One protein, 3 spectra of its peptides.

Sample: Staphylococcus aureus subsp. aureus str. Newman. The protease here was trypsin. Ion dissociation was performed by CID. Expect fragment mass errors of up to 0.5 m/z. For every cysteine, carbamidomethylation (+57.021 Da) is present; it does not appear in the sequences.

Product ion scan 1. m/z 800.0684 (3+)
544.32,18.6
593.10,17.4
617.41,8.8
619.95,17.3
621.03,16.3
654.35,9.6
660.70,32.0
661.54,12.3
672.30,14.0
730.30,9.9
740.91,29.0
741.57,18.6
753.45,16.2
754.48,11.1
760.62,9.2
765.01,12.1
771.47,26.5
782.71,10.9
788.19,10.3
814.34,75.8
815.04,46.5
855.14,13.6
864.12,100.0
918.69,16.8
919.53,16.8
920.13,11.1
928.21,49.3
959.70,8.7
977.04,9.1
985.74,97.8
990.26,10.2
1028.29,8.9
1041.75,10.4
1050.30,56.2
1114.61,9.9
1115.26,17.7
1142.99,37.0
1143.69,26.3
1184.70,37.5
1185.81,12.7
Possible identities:
* LGEEDQVFCK(+8)PQQTIEYIGK(+8), probability 0.99
Fragment ions: y14(2+) 864.12, y16(2+) 985.74, y13(2+) 814.34, y17(2+) 1050.30, y15(2+) 928.21, y10 1184.70, y19(2+) 1142.99, y11(2+) 660.70, y12(2+) 740.91, b7 771.47, b5 544.32, y10(2+) 593.10, b7-H2O 753.45, b6 672.30, y14-H2O(2+) 855.14, y10 iso1 1185.81, y18(2+) 1114.61, b6-H2O 654.35, y5 617.41, y8 959.70

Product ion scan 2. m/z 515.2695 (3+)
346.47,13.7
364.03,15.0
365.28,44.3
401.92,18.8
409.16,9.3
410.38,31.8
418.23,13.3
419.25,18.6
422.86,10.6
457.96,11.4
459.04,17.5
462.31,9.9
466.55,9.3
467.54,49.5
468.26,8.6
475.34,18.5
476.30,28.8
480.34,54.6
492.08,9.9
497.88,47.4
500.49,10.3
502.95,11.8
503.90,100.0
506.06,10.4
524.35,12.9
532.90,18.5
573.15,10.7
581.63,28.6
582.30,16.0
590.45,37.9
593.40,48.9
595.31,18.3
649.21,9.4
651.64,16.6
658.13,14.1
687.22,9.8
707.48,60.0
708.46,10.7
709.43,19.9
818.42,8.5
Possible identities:
* TQHEVNQNIDPLK(+8), probability 0.99
Fragment ions: y6 707.48, y4 480.34, y5 593.40, y3 365.28, b10(2+) 590.45, b7-H2O(2+) 410.38, b8(2+) 476.30, b6 709.43, b7(2+) 419.25, y8(2+) 475.34, b9(2+) 532.90, b5 595.31, y11(2+) 658.13, y7(2+) 418.23, y6 iso1 708.46, y4-H2O 462.31

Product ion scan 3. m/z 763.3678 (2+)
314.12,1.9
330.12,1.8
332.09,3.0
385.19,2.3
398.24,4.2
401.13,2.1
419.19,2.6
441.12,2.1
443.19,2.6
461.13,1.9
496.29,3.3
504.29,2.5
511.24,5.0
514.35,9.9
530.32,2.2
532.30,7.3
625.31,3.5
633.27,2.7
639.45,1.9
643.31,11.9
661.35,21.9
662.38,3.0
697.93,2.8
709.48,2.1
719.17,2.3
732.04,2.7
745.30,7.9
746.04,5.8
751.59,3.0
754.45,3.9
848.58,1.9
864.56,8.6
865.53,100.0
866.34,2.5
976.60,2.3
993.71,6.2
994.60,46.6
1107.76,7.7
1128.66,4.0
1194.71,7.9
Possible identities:
* MAESLEPEQLNEK(+8), probability 0.99
Fragment ions: y7 865.53, y8 994.60, b6 661.35, b6-H2O 643.31, b5-H2O 514.35, y10 1194.71, y9 1107.76, b5 532.30, y4 511.24, y3 398.24, b10 1128.66, precursor-H2O(2+) 754.45, b3 332.09, y12(2+) 697.93, b4 419.19, a5 504.29, y7 iso1 866.34, y8-H2O 976.60, b4-H2O 401.13, y7-NH3 848.58, y5 639.45, b3-H2O 314.12

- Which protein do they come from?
  Acetolactate synthase (ilvB, A0A0H3K9N7).

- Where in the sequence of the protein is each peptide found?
  TQHEVNQNIDPLK (4-16), MAESLEPEQLNEK (17-29), LGEEDQVFCKPQQTIEYIGK (387-406).

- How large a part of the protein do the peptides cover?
  8% of the sequence (46 out of 589 residues).